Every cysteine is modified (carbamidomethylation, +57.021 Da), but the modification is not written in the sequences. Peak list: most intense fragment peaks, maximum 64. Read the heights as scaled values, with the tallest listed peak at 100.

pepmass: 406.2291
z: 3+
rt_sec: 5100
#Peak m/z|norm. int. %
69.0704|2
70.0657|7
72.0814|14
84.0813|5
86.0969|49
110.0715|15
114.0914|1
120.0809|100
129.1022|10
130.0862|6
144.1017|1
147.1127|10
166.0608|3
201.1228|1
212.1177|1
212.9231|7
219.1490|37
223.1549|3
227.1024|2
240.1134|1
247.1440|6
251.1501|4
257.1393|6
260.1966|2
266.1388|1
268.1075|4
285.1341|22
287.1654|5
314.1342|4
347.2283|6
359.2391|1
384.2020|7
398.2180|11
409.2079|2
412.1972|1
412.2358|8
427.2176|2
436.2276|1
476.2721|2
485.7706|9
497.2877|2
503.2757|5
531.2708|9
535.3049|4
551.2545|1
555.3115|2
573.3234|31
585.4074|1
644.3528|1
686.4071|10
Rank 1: FVFHIPESLK (almost certain, 99%)
Formula: C60H89N13O14 | Precursor error: +0.2 ppm | Backbone bonds with an ion: 9 of 9 | From protein: alcohol dehydrogenase (NADP(+)) (CNAG_02903, J9VHW0) | Location: 144-153 | Protein's organism: Cryptococcus neoformans | Neutral mass: 1215.665 Da | Order not fixed by the main ion series: none
Fragment assignments: {"y1": 147.1127, "y2": 260.1966, "y3": 347.2283, "y4": 476.2721, "y5": 573.3234, "y5++": 287.1654, "y6": 686.4071, "y7++": 412.2358, "y8++": 485.7706, "y9++": 535.3049, "b2": 247.1440, "b4": 531.2708, "b4++": 266.1388, "b5": 644.3528, "y1-H2O": 129.1022, "y1-NH3": 130.0862, "y5-H2O": 555.3115, "a2": 219.1490, "a4": 503.2757, "int(SL)": 201.1228, "int(HI-CO)": 223.1549, "int(PE)": 227.1024, "int(HI)": 251.1501, "int(FH-CO)": 257.1393, "int(FH)": 285.1341, "int(PES)": 314.1342, "int(VFH)": 384.2020, "int(FHI)": 398.2180, "int(IPES)": 427.2176, "int(VFHI)": 497.2877, "P immonium": 70.0657, "V immonium": 72.0814, "K-NH3 immonium": 84.0813, "L/I immonium": 86.0969, "H immonium": 110.0715, "F immonium": 120.0809}

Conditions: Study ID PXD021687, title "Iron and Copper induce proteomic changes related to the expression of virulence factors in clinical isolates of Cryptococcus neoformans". The origin of the sample is Cryptococcus neoformans VNI. Recorded for this sample: strain: clinical isolate 2807 (VNI); material: cytoplasmic protein extract of yeast cells; medium: minimal medium. Digestion protease: trypsin. Instrument: Q Exactive HF.